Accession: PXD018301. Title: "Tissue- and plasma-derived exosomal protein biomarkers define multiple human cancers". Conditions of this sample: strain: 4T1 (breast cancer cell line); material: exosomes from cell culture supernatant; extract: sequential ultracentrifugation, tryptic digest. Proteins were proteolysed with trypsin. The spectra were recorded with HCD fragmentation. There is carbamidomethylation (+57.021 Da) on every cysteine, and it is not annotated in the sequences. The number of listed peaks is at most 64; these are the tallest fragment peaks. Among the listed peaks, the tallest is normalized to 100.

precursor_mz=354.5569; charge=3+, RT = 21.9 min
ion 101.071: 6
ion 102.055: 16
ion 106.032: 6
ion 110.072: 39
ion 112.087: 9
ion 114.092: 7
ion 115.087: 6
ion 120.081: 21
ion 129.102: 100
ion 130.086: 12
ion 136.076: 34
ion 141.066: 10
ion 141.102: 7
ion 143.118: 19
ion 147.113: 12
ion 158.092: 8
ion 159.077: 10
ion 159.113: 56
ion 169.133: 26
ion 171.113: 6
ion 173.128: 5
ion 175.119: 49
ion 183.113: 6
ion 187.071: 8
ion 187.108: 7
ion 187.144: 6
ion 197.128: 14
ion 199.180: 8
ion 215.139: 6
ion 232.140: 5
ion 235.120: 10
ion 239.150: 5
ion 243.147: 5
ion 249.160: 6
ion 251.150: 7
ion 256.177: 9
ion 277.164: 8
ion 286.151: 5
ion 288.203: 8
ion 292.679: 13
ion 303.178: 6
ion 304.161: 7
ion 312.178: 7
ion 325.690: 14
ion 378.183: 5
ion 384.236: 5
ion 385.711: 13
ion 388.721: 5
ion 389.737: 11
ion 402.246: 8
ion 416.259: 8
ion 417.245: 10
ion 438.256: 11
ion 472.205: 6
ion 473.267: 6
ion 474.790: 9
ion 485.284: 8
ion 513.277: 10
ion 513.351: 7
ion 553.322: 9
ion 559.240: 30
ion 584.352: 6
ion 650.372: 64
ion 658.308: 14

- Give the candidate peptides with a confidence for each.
  - LGIKPHIQR: very strong, 99%

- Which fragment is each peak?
  175.119 -> y1, 303.178 -> y2, 416.259 -> y3, 553.322 -> y4, 277.164 -> y4 2+, 650.372 -> y5, 325.690 -> y5 2+, 389.737 -> y6 2+, 474.790 -> y8 2+, 171.113 -> b2, 158.092 -> y1-NH3, 286.151 -> y2-NH3, 143.118 -> a2, 101.071 -> imm. Q, 110.072 -> imm. H, 112.087 -> imm. R-NH3

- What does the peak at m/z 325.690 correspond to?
  m/z 325.690 represents y5 2+, namely the last 5 residues (PHIQR), charge 2+.

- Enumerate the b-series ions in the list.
  b2.

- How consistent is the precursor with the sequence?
  Against the calculated m/z of 354.5575, the error is -1.6 ppm.